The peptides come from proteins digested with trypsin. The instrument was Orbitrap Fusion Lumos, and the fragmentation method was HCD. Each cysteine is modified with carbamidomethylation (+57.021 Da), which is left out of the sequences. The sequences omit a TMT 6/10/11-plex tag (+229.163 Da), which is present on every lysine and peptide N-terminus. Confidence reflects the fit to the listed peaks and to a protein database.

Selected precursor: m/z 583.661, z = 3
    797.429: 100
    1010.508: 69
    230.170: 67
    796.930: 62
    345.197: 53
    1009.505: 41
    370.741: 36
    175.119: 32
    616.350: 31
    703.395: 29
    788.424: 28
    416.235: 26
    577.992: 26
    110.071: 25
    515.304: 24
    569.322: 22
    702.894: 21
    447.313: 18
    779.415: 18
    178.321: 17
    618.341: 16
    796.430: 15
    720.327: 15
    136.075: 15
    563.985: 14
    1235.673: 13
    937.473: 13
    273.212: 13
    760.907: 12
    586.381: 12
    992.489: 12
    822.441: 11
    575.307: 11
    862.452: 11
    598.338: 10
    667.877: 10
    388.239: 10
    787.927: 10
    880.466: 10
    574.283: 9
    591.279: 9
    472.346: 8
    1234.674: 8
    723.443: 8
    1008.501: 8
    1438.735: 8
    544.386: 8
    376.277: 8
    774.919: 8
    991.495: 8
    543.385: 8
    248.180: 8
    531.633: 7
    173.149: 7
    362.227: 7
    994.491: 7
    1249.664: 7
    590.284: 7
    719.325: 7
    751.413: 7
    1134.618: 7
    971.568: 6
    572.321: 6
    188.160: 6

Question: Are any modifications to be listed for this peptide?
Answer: The answer is no.

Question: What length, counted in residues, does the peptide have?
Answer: Residues: 11.

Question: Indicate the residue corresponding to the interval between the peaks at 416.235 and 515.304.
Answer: The residue matching the gap of 99.069 is valine (V), residue mass 99.068.

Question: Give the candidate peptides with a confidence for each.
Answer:
#1 DAVTYTEHAKR (0.99)

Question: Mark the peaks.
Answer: 175.119 [y1], 370.741 [y4(2+)], 1234.674 [y8], 702.894 [y10(2+)], 345.197 [b1], 416.235 [b2], 515.304 [b3], 616.350 [b4], 779.415 [b5], 880.466 [b6], 1009.505 [b7], 787.927 [b10(2+)], 723.443 [y4-NH3], 362.227 [y4-NH3(2+)], 598.338 [b4-H2O], 862.452 [b6-H2O], 991.495 [b7-H2O], 388.239 [a2], 577.992 [prec-NH3(3+)], 110.071 [imm H], 136.075 [imm Y], 230.170 [whole tag], 703.395 [y10(2+)+i]

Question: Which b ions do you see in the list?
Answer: b1, b2, b3, b4, b5, b6, b7 and b10.

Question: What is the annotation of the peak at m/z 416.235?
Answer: The signal at m/z 416.235 is annotated b2: the first 2 residues (DA), charge 1+.

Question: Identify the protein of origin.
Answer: Histone H4 (H4C1, P62805), residues 69 to 79.